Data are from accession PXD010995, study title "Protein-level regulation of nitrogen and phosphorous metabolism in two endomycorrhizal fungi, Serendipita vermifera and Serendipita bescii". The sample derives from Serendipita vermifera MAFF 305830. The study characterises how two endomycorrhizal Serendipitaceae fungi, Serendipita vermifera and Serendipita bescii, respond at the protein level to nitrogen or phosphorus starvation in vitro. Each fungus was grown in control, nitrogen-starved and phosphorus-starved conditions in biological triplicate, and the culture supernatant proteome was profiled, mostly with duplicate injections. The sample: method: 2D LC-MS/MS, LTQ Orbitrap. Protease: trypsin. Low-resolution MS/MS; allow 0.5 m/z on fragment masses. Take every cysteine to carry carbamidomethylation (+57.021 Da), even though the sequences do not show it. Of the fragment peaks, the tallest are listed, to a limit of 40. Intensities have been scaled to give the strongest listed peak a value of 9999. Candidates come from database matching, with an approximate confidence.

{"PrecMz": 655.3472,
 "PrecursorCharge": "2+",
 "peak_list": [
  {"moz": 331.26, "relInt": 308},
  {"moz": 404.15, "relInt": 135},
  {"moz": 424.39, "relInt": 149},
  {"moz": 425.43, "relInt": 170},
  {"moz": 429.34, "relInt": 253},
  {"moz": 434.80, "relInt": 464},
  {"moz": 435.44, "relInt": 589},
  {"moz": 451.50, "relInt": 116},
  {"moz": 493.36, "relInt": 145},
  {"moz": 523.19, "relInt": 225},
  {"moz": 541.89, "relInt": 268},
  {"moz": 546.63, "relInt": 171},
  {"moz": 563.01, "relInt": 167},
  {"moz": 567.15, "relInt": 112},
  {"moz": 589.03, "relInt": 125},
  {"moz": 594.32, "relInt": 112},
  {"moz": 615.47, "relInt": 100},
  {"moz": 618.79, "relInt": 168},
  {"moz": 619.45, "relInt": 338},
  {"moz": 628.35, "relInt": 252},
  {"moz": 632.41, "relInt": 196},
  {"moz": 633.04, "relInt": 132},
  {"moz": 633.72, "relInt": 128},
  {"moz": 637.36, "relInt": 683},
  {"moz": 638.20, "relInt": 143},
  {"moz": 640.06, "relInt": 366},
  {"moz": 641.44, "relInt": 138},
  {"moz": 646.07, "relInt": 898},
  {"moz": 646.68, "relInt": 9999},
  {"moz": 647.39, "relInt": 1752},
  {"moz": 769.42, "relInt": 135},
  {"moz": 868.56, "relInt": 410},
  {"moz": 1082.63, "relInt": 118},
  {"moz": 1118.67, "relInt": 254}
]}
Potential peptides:
1) QVVDVHEEAKR | 99%
Mods: none; Molecular formula: C55H92N18O19; Precursor error: +0.9 ppm; Matched intensity: 59%; Backbone bonds with an ion: 2 of 10; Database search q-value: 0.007; Measured neutral mass: 1308.680 Da; Residues the ladder does not order: Q1-V2, V3-D4, V5-R11
Assigned peaks: precursor-18(2+) = 646.68; y7(2+) = 434.80; y7 = 868.56; y9(2+) = 541.89; b10-17 = 1118.67; b5-18 = 523.19